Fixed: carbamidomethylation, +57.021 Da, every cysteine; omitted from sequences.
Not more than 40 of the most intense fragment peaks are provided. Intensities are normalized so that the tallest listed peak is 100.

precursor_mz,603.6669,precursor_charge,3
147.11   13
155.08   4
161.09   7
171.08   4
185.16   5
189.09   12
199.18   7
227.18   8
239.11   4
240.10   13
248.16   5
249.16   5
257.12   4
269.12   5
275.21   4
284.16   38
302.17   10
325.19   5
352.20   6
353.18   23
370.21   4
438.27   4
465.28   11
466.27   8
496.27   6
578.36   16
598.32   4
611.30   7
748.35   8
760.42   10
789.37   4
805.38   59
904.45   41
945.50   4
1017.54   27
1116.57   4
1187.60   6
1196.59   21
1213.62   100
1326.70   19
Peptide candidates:
1. QQLIIPGNNAEEVQKK - 0.99
Modified residues: none; Elemental formula: C78H133N23O26; Bonds covered: 9 of 15; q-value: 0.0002; Source protein: Acetyl-CoA carboxylase (pod-2, H2L0M0); Location: 1300-1315; Protein's organism: Caenorhabditis elegans; Measured neutral mass: 1807.979 Da; Order not shown by the fragments: G7-N8, N9-A10, E11-Q14
Peak assignments: y1 = 147.11 | int(PG) = 155.08 | int(LI-CO) = 199.18 | int(LI) = 227.18 | b2-H2O = 239.11 | b2-NH3 = 240.10 | b2 = 257.12 | int(PGN) = 269.12 | y2 = 275.21 | b3-H2O = 352.20 | b3-NH3 = 353.18 | b3 = 370.21 | b4-H2O = 465.28 | b4-NH3 = 466.27 | b5-H2O = 578.36 | y6 = 760.42 | y8 = 945.50 | y10 = 1116.57 | y11-NH3 = 1196.59 | y11 = 1213.62 | y12 = 1326.70

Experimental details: organism=Caenorhabditis elegans. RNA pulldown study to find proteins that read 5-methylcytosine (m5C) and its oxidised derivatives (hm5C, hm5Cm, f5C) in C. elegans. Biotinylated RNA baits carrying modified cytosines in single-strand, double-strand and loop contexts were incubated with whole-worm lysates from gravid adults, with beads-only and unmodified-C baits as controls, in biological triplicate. Conditions of this sample: material: whole worm lysate, RNA bait pulldown; time: gravid adult; medium: NGM plates with E. coli HB101. Proteins were digested with trypsin. Instrument for these spectra: Q Exactive. Where isotope peaks gave a fragment's charge, it was converted to its singly charged m/z.